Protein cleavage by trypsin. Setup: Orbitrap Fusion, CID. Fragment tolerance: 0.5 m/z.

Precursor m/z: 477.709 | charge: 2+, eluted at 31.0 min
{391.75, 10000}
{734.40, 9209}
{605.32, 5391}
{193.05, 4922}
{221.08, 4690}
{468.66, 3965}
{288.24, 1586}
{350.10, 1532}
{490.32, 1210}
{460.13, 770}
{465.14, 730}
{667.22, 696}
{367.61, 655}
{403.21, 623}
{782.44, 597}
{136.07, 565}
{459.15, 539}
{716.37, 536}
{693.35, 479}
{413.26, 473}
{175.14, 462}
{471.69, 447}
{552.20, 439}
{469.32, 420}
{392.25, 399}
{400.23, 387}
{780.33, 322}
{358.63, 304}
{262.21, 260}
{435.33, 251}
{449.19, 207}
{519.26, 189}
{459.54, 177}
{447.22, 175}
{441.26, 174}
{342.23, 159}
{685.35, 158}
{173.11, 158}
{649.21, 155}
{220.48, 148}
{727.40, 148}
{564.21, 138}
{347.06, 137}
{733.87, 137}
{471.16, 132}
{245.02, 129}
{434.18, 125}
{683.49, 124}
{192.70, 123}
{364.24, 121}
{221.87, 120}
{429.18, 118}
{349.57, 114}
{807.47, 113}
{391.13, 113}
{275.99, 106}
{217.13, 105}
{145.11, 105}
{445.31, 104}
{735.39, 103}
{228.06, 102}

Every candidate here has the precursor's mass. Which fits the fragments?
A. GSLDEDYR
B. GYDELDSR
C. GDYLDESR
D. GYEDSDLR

Answer: D

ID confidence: 0.99
Identified fragments: {"175.14": "y1 +R", "288.24": "y2 +L", "403.21": "y3 +D", "490.32": "y4 +S", "605.32": "y5 +D", "734.40": "y6 +E", "367.61": "y6++", "449.19": "y7++ +Y", "221.08": "b2 +GY", "350.10": "b3 +E", "465.14": "b4 +D", "552.20": "b5 +S", "667.22": "b6 +D", "780.33": "b7 +L", "716.37": "y6-H2O", "193.05": "a2", "468.66": "parent-H2O++", "136.07": "immonium Y", "735.39": "y6 isotope"}